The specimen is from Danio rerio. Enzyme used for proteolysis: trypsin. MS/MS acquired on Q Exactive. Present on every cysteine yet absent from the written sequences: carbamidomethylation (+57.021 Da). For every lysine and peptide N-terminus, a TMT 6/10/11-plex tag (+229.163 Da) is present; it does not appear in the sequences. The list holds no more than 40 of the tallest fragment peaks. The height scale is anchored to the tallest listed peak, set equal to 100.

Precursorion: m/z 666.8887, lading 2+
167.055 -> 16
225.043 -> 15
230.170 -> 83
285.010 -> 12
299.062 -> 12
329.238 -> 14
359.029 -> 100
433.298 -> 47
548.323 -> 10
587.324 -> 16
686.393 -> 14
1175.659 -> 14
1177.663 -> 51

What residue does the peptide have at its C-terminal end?
K, that is, lysine.

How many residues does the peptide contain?
It has 8 residues.

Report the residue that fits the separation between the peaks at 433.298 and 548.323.
The step is 115.025; aspartate (D) has residue mass 115.027 and matches it.

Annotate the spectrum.
230.170 -> whole tag, 329.238 -> b1, 433.298 -> y2, 548.323 -> y3, 587.324 -> b3, 686.393 -> b4

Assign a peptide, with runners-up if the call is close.
VEEVVDGK, probability 0.99

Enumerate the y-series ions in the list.
y2 and y3.

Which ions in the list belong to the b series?
b1, b3 and b4.